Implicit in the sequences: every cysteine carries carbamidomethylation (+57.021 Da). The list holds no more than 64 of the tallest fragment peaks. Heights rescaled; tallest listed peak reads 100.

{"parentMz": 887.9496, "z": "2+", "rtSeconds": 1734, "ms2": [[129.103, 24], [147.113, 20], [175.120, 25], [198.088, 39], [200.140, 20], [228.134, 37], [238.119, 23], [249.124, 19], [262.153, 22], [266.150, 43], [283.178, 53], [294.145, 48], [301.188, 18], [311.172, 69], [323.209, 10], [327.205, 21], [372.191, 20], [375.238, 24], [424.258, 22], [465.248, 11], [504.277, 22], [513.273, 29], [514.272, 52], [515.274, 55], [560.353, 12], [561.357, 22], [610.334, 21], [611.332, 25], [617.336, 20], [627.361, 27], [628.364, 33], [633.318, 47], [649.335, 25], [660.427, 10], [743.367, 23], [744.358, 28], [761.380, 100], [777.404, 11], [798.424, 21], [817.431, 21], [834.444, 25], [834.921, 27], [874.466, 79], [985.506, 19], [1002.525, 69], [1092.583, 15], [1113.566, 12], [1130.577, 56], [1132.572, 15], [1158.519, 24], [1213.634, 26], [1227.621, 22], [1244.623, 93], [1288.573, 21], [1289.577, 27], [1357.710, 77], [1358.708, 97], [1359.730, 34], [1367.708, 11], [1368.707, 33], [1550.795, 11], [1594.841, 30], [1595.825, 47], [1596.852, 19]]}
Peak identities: 175.120: y1 | 262.153: y2 | 375.238: y3 | 504.277: y4 | 633.318: y5 | 743.367: y6-H2O | 744.358: y6-NH3 | 761.380: y6 | 874.466: y7 | 985.506: y8-NH3 | 1002.525: y8 | 1113.566: y9-NH3 | 1130.577: y9 | 1244.623: y10 | 1357.710: y11 | 1358.708: y11 13C
Putative IDs:
1. [Carbamyl]-M[Oxidation]NLLNQQIQEELSR, probability 0.90
Mods: carbamylation on the N-terminus and oxidation on M1
Precursor mass error: +9.4 ppm
Explained intensity: 38%
Protein match: Golgin subfamily B member 1 (GOLGB1, Q14789)
Observed mass: 1773.885 Da

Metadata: The origin of the sample is Homo sapiens. Experimental condition: run type: fraction series; strain: MHCC97H; material: cells; health: hepatocellular carcinoma; method: Q Exactive, data-dependent LC-MS/MS; fraction: fraction 5. The spectra were recorded with HCD fragmentation.